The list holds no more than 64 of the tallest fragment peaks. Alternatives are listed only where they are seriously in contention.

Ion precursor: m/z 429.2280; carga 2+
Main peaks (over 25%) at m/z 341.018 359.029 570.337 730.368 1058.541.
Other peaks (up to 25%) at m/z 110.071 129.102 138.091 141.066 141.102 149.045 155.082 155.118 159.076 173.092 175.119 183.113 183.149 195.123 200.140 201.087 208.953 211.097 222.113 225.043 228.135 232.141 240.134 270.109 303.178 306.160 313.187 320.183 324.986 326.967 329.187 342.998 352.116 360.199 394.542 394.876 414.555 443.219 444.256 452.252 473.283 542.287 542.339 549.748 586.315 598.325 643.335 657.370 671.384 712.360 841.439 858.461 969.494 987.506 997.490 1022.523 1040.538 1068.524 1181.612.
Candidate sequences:
1. EASPLGAGR, probability 0.99
Elemental formula: C35H60N12O13; Calculated monoisotopic mass: 856.4403 Da; Bonds covered: 7 of 8; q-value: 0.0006; Species: Homo sapiens; Order not fixed by the main ion series: E1-A2
Peak assignments: 173.092 a2; 175.119 y1; 201.087 b2; 232.141 y2; 270.109 b3-H2O; 303.178 y3; 320.183 y7-H2O^2+; 329.187 y7^2+; 360.199 y4; 473.283 y5; 570.337 y6; 657.370 y7
Looks chimeric with: NLAEKSTVHMR (3+, m/z 429.23): 228.135 b2; 306.160 y2; 443.219 y3; 542.287 y4; 643.335 y5; 730.368 y6; 858.461 y7; 987.506 y8; 1058.541 y9

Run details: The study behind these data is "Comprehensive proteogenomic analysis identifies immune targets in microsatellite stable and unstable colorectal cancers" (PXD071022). The sample was taken from Homo sapiens. Sample conditions: material: primary tumor tissue (colon); clinical group: colorectal adenocarcinoma; extract: HLA class I peptides (W6/32 immunoprecipitation). The peptides under study were measured in the absence of a protease digestion step. Run on Orbitrap Ascend.